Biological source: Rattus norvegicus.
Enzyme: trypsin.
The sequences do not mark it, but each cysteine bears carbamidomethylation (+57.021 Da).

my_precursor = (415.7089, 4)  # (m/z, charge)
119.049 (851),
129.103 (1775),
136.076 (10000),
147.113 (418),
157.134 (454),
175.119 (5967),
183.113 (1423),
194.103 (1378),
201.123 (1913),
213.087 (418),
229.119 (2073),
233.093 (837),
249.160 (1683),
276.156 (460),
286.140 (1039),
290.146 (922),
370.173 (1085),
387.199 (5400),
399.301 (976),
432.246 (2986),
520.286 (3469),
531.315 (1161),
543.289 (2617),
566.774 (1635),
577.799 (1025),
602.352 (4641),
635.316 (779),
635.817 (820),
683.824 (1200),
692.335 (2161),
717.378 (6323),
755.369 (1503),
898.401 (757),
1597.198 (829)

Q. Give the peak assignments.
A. 136.076 [immonium Y], 175.119 [y1], 194.103 [y3²⁺], 213.087 [internal PD], 249.160 [a2], 290.146 [y2], 370.173 [y3-NH3], 387.199 [y3], 520.286 [y9²⁺], 543.289 [y5], 577.799 [y10²⁺], 635.316 [y11²⁺], 635.817 [y11²⁺ isotope], 683.824 [y12-NH3²⁺], 692.335 [y12²⁺], 755.369 [y7]

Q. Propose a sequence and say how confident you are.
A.
- IYNDDKRPDGVPDR	almost certain, 99%

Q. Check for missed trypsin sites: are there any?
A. 1; cleavage was missed after K6.